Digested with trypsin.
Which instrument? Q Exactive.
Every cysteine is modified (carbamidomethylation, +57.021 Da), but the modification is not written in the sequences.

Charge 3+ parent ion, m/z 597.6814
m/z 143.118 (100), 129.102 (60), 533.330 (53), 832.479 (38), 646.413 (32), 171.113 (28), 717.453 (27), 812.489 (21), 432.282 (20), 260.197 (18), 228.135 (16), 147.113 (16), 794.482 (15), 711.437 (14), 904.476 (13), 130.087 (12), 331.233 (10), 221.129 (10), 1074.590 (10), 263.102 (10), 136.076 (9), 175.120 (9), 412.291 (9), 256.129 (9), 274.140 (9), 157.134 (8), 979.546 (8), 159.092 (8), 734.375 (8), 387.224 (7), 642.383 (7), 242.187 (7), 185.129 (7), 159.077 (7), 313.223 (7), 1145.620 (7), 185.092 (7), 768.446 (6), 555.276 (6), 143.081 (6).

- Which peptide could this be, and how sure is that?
  GLGLKLETFDALTTALK
Match confidence: 0.99

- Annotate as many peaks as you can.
  147.11 [y1]; 260.20 [y2]; 331.23 [y3]; 432.28 [y4]; 533.33 [y5]; 646.41 [y6]; 717.45 [y7]; 832.48 [y8]; 979.55 [y9]; 171.11 [b2]; 228.14 [b3]; 711.44 [b7]; 812.49 [b8]; 1074.59 [b10]; 1145.62 [b11]; 129.10 [y1-H2O]; 130.09 [y1-NH3]; 242.19 [y2-H2O]; 313.22 [y3-H2O]; 794.48 [b8-H2O]; 143.12 [a2]; 157.13 [AL-CO internal]; 185.13 [AL internal]; 256.13 [TTA-H2O internal]; 263.10 [FD internal]; 274.14 [TTA internal]; 387.22 [ALTT internal]; 412.29 [LGLK internal]

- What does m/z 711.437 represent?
  The peak at m/z 711.437 is b7: the first 7 residues (GLGLKLE), charge 1+.